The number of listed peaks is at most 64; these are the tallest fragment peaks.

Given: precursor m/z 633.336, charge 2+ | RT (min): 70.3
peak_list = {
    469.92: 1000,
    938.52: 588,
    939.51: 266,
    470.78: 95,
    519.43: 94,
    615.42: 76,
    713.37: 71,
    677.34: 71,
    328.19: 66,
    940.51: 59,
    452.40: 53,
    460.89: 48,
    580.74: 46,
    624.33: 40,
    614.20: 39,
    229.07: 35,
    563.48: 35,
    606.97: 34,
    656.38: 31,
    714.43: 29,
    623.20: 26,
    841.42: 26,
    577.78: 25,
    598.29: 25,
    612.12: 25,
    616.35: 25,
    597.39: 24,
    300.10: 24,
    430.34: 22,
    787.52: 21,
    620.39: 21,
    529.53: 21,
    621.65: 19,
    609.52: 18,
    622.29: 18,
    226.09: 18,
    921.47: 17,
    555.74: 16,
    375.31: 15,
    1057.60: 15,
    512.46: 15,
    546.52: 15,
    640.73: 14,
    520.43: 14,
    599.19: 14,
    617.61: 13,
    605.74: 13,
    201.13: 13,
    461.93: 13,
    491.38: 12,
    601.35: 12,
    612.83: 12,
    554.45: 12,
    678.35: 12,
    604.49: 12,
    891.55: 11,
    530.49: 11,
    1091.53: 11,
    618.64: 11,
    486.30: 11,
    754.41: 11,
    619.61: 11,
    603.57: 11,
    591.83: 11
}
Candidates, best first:
* (fo)-SIVPQGGSHSLR (more likely than not)
* S(fo)IVPQGGSHSLR (less likely)
Positional isomers that this scan does not fully resolve.
From protein: Basement membrane-specific heparan sulfate proteoglycan core protein (HSPG2, P98160) | Taxon: Homo sapiens
Peak assignments for the first candidate: 656.38 y6 | 713.37 y7 | 841.42 y8 | 938.52 y9 | 469.92 y9²⁺ | 519.43 y10²⁺ | 229.07 b2 | 328.19 b3 | 300.10 a3 | 624.33 precursor-H2O²⁺ | 714.43 y7 M+1 | 939.51 y9 M+1

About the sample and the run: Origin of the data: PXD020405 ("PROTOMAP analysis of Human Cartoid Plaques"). The specimen is from Homo sapiens. Conditions of this sample: material: carotid atherosclerotic plaque tissue; clinical group: carotid atherosclerosis; method: SDS-PAGE in-gel tryptic digest, label-free LC-MS/MS; fraction: gel band 1. Proteins were proteolysed with trypsin. Fragmentation was done with CID. The fragment scans are low resolution (about ±0.5 m/z).